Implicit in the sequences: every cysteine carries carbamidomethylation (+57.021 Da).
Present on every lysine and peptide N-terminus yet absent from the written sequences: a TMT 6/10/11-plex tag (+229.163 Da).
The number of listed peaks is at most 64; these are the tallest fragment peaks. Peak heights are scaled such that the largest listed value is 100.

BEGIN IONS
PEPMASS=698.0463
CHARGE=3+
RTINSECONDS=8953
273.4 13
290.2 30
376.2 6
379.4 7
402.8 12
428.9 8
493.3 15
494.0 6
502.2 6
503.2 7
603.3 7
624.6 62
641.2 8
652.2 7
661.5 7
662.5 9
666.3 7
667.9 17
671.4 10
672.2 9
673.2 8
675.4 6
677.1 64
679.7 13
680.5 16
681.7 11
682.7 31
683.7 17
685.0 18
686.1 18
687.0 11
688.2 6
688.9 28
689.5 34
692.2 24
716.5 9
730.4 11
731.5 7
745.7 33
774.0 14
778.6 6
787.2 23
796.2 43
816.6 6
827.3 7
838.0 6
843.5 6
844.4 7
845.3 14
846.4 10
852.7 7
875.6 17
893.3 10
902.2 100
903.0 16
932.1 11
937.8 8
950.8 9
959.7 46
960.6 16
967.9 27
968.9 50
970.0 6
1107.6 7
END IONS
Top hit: KLGVEFDEITPDDR, 0.99
PTMs: only the fixed ones
Chemical formula: C87[13C]8H152N20[15N]2O30
Monoisotopic mass: 2091.1254 Da
Share of listed intensity explained: 43%
Bond coverage: 9 of 13
Measured neutral mass: 2091.117 Da
Peptide ends: one end was not made by the enzyme
Residues the ladder does not order: K1-G3, F6-D7, P11-D12
Fragment matches: 290.2 y2; 502.2 y4; 603.3 y5; 716.5 y6; 845.3 y7; 1107.6 y9; 379.4 b3 2+; 428.9 b4 2+; 493.3 b5 2+; 624.6 b7 2+; 688.9 b8 2+; 745.7 b9 2+; 796.2 b10 2+; 902.2 b12 2+; 959.7 b13 2+; 787.2 b10-H2O 2+; 692.2 precursor-H2O 3+; 846.4 y7 M+1

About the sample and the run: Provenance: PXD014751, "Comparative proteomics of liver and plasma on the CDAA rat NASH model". Source organism: Rattus norvegicus. Recorded for this sample: strain: Han Wistar (RjHan:WI); time: 12 weeks on diet; diet: CDAA and CSAA animals mixed in one TMT plex. Proteolytic enzyme: trypsin. How were the spectra acquired? On Orbitrap Fusion Lumos, using CID. MS2 resolution: low (0.5 m/z tolerance).